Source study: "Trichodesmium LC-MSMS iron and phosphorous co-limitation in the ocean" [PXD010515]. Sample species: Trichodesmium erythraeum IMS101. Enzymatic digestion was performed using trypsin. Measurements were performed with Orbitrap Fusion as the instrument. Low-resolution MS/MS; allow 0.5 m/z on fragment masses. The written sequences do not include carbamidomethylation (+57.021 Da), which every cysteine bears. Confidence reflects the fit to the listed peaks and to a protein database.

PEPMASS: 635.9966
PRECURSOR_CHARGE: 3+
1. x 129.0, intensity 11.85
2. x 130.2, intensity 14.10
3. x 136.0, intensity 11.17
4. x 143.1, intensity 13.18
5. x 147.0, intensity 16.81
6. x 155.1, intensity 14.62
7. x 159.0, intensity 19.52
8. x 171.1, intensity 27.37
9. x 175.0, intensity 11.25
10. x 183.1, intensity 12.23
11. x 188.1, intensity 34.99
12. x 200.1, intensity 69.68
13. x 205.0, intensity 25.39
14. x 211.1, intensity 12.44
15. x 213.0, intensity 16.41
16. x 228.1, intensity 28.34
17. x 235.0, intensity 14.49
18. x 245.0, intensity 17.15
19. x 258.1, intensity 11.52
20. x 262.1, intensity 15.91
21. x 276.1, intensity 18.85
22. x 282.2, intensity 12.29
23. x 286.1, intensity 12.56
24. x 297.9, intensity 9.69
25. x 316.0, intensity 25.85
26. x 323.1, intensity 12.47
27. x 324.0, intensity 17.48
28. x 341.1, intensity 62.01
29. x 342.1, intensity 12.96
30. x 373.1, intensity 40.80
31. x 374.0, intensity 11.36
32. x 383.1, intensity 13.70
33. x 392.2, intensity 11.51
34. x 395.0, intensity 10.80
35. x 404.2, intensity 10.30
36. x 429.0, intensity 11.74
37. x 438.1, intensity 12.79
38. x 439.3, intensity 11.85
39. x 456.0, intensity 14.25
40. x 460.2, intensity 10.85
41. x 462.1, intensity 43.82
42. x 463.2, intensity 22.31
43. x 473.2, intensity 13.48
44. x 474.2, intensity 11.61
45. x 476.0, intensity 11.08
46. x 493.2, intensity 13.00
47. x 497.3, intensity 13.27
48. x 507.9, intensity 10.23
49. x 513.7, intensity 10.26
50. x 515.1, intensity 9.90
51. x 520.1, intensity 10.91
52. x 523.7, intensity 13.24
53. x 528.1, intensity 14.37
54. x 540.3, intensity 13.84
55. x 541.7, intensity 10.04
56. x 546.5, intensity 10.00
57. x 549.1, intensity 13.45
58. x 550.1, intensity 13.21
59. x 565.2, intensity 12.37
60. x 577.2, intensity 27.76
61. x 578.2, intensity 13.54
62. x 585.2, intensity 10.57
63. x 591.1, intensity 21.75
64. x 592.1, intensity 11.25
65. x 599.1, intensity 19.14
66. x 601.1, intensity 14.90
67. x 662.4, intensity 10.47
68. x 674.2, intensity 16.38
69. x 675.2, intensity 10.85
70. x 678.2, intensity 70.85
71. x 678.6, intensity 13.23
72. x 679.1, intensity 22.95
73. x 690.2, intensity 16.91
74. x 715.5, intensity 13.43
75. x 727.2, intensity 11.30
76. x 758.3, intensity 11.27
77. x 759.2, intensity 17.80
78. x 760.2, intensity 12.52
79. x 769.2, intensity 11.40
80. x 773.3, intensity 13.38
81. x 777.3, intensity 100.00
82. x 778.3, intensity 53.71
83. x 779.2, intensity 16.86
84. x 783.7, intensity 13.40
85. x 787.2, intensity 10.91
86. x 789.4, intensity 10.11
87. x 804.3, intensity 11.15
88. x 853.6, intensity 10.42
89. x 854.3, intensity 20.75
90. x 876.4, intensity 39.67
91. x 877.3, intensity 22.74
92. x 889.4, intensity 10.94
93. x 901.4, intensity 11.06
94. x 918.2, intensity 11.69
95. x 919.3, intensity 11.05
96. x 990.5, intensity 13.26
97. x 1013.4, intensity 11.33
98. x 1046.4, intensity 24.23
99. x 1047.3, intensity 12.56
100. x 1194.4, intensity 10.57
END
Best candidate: NLLPM[+15.9949]QFGLVVSEWEK
Posterior probability: 0.99
Elemental formula: C88H136N20O25S; Precursor mass error: -1.4 ppm; Bond coverage: 12 of 15; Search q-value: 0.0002; Protein: Gas vesicle synthesis GvpLGvpF (Tery_2339, Q112L5); Measured neutral mass: 1904.968 Da; Residues whose order the peaks leave open: N1-L2, Q6-F7, G8-L9
Peak identities: y1 147.0, Imm-W 159.0, a2 200.1, b2 228.1, y2-18 258.1, y2 276.1, b3-18 323.1, b3 341.1, b4 438.1, y3 462.1, y9^2 523.7, b10^2 565.2, b5 585.2, y4 591.1, y4 M+1 592.1, y5 678.2, y6 777.3, y6 M+1 778.3, y7 876.4, y7 M+1 877.3, y9 1046.4, y9 M+1 1047.3